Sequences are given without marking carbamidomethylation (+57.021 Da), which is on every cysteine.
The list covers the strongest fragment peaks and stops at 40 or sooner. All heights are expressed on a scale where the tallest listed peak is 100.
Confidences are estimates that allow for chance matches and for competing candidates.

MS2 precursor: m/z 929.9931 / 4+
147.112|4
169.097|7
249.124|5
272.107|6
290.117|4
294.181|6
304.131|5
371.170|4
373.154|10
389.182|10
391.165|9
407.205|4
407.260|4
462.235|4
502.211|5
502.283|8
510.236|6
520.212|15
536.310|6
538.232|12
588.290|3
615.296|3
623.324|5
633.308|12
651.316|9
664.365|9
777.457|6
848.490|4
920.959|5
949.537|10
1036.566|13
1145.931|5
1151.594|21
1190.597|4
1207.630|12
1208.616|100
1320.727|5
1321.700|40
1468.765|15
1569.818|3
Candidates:
1) APLPNLEALHQAEIELSEHALTVDTAIHTDNLLK [60%]
Peak annotations: y1 147.112; y31+++ 1145.931; b2 169.097; y12-H2O 1321.700

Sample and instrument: The sample was prepared from Bos taurus. The study asks how an enhanced plane of nutrition in early life affects the anterior pituitary proteome of heifer calves. Calves were fed a high or moderate plane of nutrition from 3 to 21 weeks of age. Anterior pituitary tissue was then harvested for label-free proteomics. Cleavage enzyme: trypsin. Tandem mass spectra were obtained on Q Exactive HF by means of HCD fragmentation.